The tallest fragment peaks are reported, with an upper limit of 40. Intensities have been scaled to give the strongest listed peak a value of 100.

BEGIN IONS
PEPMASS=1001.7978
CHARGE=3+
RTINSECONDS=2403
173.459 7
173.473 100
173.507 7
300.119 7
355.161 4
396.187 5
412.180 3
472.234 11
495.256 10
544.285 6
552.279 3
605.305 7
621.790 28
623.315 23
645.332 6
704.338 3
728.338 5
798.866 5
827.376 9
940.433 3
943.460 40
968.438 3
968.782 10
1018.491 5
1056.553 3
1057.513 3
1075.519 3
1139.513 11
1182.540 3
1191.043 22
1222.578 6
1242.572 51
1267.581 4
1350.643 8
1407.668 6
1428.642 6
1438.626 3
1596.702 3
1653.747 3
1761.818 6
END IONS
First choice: GPP(+15.99)GAVGAP(+15.99)GPQGFQGPAGEP(+15.99)GEP(+15.99)GQTGP(+15.99)AGAR (35%); another sequence or form (65%)
Peak identities: {"300.12": "int GEP(+15.99)", "355.16": "int PAGE", "396.19": "b5+", "472.23": "y10++", "495.26": "b6+", "544.29": "y6+", "552.28": "b7+", "605.31": "b8-H2O+", "621.79": "y13++", "623.32": "b8+", "645.33": "y7+", "798.87": "y17++", "827.38": "y18++", "943.46": "y10+", "1018.49": "b12+", "1057.51": "b13-H2O+", "1075.52": "b13+", "1191.04": "y25++", "1222.58": "b14+", "1242.57": "y13+", "1350.64": "b15+", "1407.67": "b16+", "1428.64": "y15+", "1653.75": "y18+", "1761.82": "b20+"}

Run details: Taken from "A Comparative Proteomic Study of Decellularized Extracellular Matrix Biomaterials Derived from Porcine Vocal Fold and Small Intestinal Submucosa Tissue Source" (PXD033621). The sample analysed here came from Sus scrofa. The enzyme used for digestion was trypsin. Acquisition instrument: Orbitrap Fusion.